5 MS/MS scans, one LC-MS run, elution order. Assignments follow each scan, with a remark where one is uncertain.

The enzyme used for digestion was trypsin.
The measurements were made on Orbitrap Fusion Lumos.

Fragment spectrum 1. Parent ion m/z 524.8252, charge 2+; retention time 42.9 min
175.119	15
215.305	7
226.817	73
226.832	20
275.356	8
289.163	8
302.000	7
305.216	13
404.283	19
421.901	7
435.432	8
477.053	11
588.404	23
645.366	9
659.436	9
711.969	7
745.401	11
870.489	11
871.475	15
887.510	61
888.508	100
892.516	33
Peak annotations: 175.119 [y1] | 289.163 [y2] | 645.366 [y6] | 404.283 [b1] | 588.404 [b3] | 659.436 [b4] | 305.216 [intact tag]
Best candidate: (tmtpro)-VIAATNR
ID confidence: 70%
Other contenders: (tmtpro)-VLAATNR (prob. 5%)

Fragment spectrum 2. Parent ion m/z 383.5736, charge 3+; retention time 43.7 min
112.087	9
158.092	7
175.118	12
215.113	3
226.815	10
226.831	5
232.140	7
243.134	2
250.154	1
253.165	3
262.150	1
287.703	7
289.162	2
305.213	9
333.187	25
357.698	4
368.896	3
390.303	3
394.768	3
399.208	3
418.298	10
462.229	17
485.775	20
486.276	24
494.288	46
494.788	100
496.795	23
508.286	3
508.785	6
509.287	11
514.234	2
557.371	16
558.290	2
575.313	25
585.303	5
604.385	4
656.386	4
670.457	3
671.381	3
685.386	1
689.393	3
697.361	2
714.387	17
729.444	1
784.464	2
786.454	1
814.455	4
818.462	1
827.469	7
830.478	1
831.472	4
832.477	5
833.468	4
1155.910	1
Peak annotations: 175.118 [y1] | 232.140 [y2] | 333.187 [y3] | 462.229 [y4] | 575.313 [y5] | 418.298 [b1] | 287.703 [b2++] | 158.092 [y1-NH3] | 215.113 [y2-NH3] | 558.290 [y5-NH3] | 714.387 [y6-NH3] | 357.698 [y6-NH3++] | 557.371 [b2-NH3] | 670.457 [b3-NH3] | 390.303 [a1] | 112.087 [imm. R-NH3] | 305.213 [intact tag]
Best candidate: (tmtpro)-LRLETGR
ID confidence: 98%
PTMs: a TMTpro tag on the N-terminus
Matched intensity: 35%

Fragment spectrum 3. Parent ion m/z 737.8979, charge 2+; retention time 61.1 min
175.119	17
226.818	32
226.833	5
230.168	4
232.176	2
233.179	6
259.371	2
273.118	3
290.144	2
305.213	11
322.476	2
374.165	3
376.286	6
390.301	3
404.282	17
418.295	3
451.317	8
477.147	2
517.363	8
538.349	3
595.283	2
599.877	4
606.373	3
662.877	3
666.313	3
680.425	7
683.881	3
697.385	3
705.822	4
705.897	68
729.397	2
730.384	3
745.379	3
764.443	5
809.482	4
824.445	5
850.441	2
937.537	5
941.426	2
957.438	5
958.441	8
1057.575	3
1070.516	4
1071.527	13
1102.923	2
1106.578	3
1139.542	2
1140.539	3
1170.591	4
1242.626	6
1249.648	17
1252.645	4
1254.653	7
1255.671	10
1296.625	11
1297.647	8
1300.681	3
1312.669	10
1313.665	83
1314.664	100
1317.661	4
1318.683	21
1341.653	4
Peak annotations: 175.119 [y1] | 290.144 [y2] | 958.441 [y8] | 1071.527 [y9] | 404.282 [b1] | 517.363 [b2] | 1300.681 [b9] | 273.118 [y2-NH3] | 376.286 [a1] | 729.397 [precursor-NH3++] | 305.213 [intact tag]
Best candidate: (tmtpro)-VIVYGFDSDR
ID confidence: 30%

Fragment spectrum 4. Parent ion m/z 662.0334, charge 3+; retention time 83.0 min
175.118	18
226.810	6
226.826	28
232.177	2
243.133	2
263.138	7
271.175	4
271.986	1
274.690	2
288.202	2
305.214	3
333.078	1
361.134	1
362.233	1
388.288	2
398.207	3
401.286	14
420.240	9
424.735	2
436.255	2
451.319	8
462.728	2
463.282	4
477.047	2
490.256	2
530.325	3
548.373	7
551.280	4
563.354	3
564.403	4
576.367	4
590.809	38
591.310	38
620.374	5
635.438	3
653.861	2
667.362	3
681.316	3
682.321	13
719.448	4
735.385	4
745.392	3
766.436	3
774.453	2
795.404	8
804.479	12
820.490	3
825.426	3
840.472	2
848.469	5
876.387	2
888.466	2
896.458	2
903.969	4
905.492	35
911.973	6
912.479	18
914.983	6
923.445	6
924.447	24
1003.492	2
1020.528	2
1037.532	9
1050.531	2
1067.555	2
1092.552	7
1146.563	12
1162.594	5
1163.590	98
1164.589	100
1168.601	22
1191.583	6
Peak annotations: 175.118 [y1] | 667.362 [y5] | 590.809 [y9++] | 362.233 [b1] | 463.282 [b2] | 576.367 [b3] | 804.479 [b5] | 766.436 [b11++] | 905.492 [b13++] | 1162.594 [y9-H2O] | 1163.590 [y9-NH3] | 548.373 [a3] | 305.214 [intact tag] | 591.310 [y9++ isotope] | 1164.589 [y9-NH3 isotope]
Best candidate: (tmtpro)-GTLIDLRDETLFMR
ID confidence: 50%
Apparently also in the isolation window: (tmtpro)-DMMIEILR, charge 2, m/z 662.87; its peaks: 288.202 [y2] | 401.286 [y3] | 551.280 [b2] | 682.321 [b3] | 774.453 [y6] | 795.404 [b4] | 924.447 [b5] | 1037.532 [b6]

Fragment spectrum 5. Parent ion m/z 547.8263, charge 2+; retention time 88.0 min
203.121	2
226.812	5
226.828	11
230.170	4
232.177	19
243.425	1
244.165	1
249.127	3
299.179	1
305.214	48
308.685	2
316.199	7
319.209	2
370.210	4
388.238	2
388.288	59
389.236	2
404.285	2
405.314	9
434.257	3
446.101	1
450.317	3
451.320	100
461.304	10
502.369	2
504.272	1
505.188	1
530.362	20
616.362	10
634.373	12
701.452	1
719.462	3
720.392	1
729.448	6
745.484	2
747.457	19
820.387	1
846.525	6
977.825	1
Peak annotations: 249.127 [y2] | 434.257 [b1] | 634.373 [b3] | 747.457 [b4] | 846.525 [b5] | 616.362 [b3-H2O] | 729.448 [b4-H2O] | 719.462 [a4] | 305.214 [intact tag]
Best candidate: (tmtpro)-ELSLVMV
ID confidence: 60%